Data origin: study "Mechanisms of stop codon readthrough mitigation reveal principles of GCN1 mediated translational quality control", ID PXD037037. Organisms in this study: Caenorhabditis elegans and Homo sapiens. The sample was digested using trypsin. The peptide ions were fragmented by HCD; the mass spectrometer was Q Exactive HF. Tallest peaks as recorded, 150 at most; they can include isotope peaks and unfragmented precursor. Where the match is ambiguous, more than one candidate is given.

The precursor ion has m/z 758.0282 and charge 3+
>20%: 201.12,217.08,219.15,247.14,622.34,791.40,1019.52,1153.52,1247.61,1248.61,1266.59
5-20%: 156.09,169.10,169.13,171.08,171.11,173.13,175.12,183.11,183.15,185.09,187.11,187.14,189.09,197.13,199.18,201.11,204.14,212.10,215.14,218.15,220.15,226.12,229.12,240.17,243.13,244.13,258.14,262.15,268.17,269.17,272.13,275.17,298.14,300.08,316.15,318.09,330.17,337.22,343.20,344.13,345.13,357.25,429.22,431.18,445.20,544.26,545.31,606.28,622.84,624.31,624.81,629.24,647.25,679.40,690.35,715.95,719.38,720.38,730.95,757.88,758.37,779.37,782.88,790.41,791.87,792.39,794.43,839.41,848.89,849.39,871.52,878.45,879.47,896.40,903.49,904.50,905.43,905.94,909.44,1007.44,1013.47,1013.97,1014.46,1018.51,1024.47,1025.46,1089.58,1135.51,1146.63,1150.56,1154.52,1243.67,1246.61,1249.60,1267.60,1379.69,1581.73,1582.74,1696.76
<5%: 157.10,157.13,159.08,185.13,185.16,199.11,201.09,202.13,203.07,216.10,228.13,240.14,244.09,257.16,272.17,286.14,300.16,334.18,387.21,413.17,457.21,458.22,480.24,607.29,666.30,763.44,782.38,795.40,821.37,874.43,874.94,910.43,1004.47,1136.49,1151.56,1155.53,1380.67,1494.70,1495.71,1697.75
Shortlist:
1) FVSEIDSDLLEDDDRTFQK, very strong, 99%
Modified residues: none; Chemical formula: C98H150N24O38; Calculated mass: 2271.0543 Da; Precursor error: +3.7 ppm; Backbone bonds with an ion: 15 of 18; Measured neutral mass: 2271.063 Da
Fragment matches: a2 (219.15), a2 isotope (220.15), b2 (247.14), y2-18 (257.16), y2-17 (258.14), y4^2+ (262.15), y2 (275.17), VSE-18 internal (298.14), DSD-18 internal (300.08), VSE internal (316.15), DSD internal (318.09), SEI internal (330.17), b3 (334.18), IDSD internal (431.18), y5 (679.40), y11^2+ (690.35), y13-18^2+ (782.38), y13-18^2+ isotope (782.88), y6 (794.43), y14^2+ (848.89), y14^2+ isotope (849.39), y15^2+ (905.43), y15^2+ isotope (905.94), y7 (909.44), y17-18^2+ (1004.47), y8-17 (1007.44), y17^2+ (1013.47), y17^2+ isotope (1013.97), y8 (1024.47), y9-18 (1135.51), y9-17 (1136.49), y9 (1153.52), y9 isotope (1154.52), y9 2nd isotope (1155.53), y10-17 (1249.60), y10 (1266.59), y10 isotope (1267.60), y11 (1379.69), y12 (1494.70), y12 isotope (1495.71), y13 (1581.73), y13 isotope (1582.74), y14 (1696.76)